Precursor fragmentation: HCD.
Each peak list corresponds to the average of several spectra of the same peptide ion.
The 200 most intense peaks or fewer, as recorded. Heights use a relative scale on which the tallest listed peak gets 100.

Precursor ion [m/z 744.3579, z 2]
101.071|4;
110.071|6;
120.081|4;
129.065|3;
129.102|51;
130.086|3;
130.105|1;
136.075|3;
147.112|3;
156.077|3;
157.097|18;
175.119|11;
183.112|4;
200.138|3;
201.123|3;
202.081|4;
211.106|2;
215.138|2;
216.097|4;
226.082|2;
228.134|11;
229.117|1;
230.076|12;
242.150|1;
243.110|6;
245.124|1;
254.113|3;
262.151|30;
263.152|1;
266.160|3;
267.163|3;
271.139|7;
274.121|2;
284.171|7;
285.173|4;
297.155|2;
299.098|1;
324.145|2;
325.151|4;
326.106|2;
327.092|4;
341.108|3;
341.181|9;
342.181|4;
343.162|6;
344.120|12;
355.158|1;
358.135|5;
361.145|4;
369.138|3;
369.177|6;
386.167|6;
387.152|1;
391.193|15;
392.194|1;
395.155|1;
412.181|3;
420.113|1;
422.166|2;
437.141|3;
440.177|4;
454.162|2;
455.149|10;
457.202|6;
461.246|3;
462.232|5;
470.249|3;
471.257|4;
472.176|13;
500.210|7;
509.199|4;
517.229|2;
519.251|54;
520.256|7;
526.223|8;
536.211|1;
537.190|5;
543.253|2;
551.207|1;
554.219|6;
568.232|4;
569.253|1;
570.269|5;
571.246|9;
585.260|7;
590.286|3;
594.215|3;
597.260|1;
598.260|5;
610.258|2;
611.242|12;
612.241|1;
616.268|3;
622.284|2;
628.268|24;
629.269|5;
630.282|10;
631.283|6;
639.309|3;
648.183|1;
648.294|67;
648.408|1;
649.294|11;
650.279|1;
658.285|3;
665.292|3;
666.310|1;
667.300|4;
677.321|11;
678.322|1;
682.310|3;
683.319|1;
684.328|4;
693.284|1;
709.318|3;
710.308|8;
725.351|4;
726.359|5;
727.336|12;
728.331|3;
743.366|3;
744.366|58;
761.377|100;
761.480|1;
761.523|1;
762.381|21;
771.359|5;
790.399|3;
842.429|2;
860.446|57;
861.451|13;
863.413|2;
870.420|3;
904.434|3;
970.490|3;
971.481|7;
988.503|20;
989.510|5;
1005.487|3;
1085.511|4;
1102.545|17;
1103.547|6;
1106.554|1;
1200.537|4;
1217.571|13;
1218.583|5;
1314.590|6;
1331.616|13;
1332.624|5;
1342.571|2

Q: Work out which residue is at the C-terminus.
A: R = arginine.

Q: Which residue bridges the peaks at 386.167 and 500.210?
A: Gap: 114.043 | Match: asparagine (N) | Residue mass: 114.043

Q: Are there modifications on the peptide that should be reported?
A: Yes, it is modified: carbamylation on the N-terminus.

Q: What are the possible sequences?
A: (carb)-INDNQVIEGAESR [very strong, 99%]

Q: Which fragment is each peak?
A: immonium Q = 101.071, internal-GA = 129.065, a1 = 129.102, a1 13C = 130.105, b1 = 157.097, y1 = 175.119, internal-QV-CO = 200.138, internal-ND-CO = 202.081, internal-QV = 228.134, internal-ND = 230.076, internal-NQ = 243.110, y2-NH3 = 245.124, b2-NH3 = 254.113, y2 = 262.151, y2 13C = 263.152, b2 = 271.139, internal-NQV = 342.181, internal-NDN = 344.120, internal-DNQ = 358.135, b3-NH3 = 369.138, b3 = 386.167, internal-EGAE = 387.152, y3 = 391.193, y3 13C = 392.194, internal-DNQV = 457.202, y4 = 462.232, internal-NDNQ = 472.176, b4 = 500.210, y5 = 519.251, y5 13C = 520.256, b5-H2O = 610.258, b5-NH3 = 611.242, b5-NH3 13C = 612.241, b5 = 628.268, b5 13C = 629.269, y6-H2O = 630.282, y6-H2O 13C = 631.283, y6 = 648.294, y6 13C = 649.294, y12(2+) = 666.310, b6-NH3 = 710.308, b6 = 727.336, b6 13C = 728.331, prec(2+) = 744.366, y7 = 761.377, y7 13C = 762.381, y8-H2O = 842.429, y8 = 860.446, y8 13C = 861.451, y9-H2O = 970.490, y9-NH3 = 971.481, y9 = 988.503, y9 13C = 989.510, y10-NH3 = 1085.511, y10 = 1102.545, y10 13C = 1103.547, y11-NH3 = 1200.537, y11 = 1217.571, y11 13C = 1218.583, y12-NH3 = 1314.590, y12 = 1331.616, y12 13C = 1332.624

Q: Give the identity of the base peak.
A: The ion y7 accounts for m/z 761.377: the last 7 residues (IEGAESR), charge 1+.

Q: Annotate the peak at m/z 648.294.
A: You are looking at y6 at m/z 648.294, which corresponds to the last 6 residues (EGAESR), charge 1+.